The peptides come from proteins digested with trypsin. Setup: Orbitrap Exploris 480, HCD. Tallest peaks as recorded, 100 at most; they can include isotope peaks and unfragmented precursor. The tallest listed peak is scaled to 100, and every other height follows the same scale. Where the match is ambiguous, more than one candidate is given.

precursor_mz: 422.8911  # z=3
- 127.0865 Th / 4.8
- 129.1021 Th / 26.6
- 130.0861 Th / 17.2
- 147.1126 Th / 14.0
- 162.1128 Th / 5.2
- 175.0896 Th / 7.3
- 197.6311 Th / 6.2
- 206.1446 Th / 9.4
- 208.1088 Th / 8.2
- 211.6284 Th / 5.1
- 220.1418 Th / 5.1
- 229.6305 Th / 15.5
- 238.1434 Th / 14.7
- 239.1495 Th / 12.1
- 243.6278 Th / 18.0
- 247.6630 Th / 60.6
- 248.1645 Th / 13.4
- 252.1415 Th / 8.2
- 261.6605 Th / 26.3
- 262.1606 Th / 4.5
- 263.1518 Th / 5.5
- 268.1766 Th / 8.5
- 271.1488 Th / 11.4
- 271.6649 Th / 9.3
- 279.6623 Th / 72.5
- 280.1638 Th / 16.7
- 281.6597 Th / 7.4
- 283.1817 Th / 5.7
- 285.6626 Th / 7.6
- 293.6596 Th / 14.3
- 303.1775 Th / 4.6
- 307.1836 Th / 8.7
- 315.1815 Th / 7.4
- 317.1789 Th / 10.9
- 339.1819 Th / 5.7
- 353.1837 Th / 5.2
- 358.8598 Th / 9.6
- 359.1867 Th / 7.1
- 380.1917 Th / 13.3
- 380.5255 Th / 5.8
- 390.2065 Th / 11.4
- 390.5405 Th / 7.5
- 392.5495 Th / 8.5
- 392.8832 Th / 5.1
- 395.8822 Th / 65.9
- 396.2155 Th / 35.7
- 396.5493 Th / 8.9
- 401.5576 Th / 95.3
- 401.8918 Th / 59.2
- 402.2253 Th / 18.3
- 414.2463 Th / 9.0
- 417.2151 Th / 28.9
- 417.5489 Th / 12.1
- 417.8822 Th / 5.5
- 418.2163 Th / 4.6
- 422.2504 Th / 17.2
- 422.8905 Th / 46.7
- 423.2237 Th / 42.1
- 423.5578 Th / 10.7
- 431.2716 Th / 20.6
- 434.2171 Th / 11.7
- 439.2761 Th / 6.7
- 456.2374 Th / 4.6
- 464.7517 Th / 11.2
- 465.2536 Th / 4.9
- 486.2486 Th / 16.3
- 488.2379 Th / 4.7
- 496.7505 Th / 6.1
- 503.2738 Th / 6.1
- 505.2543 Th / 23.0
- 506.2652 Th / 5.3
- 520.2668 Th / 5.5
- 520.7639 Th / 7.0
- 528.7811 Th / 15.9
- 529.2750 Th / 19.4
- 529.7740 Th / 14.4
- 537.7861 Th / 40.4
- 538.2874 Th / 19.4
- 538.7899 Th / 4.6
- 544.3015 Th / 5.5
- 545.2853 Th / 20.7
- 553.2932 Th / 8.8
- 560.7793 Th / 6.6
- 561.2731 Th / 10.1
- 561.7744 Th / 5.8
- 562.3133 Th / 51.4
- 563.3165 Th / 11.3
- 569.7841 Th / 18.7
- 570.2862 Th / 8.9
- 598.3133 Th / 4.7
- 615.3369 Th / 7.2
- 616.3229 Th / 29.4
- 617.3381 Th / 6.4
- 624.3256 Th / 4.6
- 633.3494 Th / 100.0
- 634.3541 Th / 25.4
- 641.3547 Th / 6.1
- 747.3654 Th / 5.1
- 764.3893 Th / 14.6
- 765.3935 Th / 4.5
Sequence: KRM(+15.99)AMAMRQK
P(correct): 99%
Alternative assignments: -
Modifications: oxidation on M3 | Elemental formula: C50H95N19O13S3 | Explained intensity: 58% | Bonds covered: 7 of 9 | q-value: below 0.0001 | Order taken from the database: R2-A4
Fragment annotation: 129.1021 = y1-H2O, 130.0861 = y1-NH3, 147.1126 = y1, 208.1088 = b3-NH3++, 243.6278 = b4-NH3++, 252.1415 = b4++, 268.1766 = b2-NH3, 281.6597 = y4++, 317.1789 = y5++, 353.1837 = b6++, 359.1867 = AMR internal, 380.1917 = y9+++, 380.5255 = y9+++ 13C, 401.5576 = precursor-CH4SO+++, 401.8918 = precursor-CH4SO+++ 13C, 402.2253 = precursor-CH4SO+++ 13C2, 414.2463 = y3-NH3, 417.2151 = precursor-NH3+++, 417.5489 = precursor-NH3+++ 13C, 417.8822 = precursor-NH3+++ 13C2, 418.2163 = precursor-NH3+++ 13C3, 422.8905 = precursor+++, 423.2237 = precursor+++ 13C, 423.5578 = precursor+++ 13C2, 431.2716 = y3, 439.2761 = b4-CH4SO, 486.2486 = b4-NH3, 488.2379 = b8-NH3++, 496.7505 = b8++, 503.2738 = b4, 537.7861 = y9-CH4SO++, 538.2874 = y9-CH4SO++ 13C, 538.7899 = y9-CH4SO++ 13C2, 544.3015 = y4-H2O, 545.2853 = y4-NH3, 560.7793 = b9++, 561.2731 = y9-NH3++, 561.7744 = y9-NH3++ 13C, 562.3133 = y4, 563.3165 = y4 13C, 569.7841 = y9++, 570.2862 = y9++ 13C, 616.3229 = y5-NH3, 633.3494 = y5, 634.3541 = y5 13C, 641.3547 = b6-CH4SO, 747.3654 = y6-NH3, 764.3893 = y6, 765.3935 = y6 13C